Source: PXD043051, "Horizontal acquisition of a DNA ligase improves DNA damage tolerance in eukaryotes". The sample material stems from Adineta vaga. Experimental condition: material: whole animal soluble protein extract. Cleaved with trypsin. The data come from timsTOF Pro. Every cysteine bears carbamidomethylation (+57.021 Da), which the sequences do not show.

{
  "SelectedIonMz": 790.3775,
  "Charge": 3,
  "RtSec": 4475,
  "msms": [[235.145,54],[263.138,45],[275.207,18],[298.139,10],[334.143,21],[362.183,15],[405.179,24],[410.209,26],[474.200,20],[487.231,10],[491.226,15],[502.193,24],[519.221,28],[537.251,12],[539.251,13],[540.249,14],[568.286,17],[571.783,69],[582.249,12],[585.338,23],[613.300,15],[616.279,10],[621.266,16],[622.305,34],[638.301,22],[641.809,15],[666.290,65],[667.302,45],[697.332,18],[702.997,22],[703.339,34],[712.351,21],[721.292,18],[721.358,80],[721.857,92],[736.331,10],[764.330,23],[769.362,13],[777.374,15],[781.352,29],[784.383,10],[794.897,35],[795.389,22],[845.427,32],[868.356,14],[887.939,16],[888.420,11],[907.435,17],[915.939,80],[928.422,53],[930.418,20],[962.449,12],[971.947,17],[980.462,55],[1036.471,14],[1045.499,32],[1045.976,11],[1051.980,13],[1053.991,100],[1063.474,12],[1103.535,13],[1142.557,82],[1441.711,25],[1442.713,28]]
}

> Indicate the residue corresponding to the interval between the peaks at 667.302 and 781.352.
Observed difference: 114.050. Matching residue: asparagine (N). Residue mass: 114.043.

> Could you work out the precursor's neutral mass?
Applying (m/z − 1.00728) × 3 yields 2368.111 Da.

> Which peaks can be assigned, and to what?
275.207 [y2] | 585.338 [y4] | 845.427 [y6] | 1045.499 [y8] | 1142.557 [y9] | 571.783 [y9++] | 622.305 [y10++] | 1441.711 [y12] | 721.358 [y12++] | 794.897 [y13++] | 915.939 [y16++] | 980.462 [y17++] | 1053.991 [y18++] | 702.997 [y18+++] | 1103.535 [y19++] | 263.138 [b2] | 410.209 [b3] | 539.251 [b4] | 667.302 [b6] | 781.352 [b7] | 928.422 [b8] | 613.300 [y10-H2O++] | 712.351 [y12-H2O++] | 907.435 [y16-NH3++] | 971.947 [y17-NH3++] | 764.330 [b7-NH3] | 235.145 [a2] | 784.383 [p-H2O+++] | 298.139 [PEA internal] | 405.179 [FEGA internal] | 721.292 [PEAMEY internal] | 721.857 [y12++ isotope] | 1442.713 [y12 isotope]

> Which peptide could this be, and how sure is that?
YVFEGANFPTTPEAMEYFKK (confidence 99%)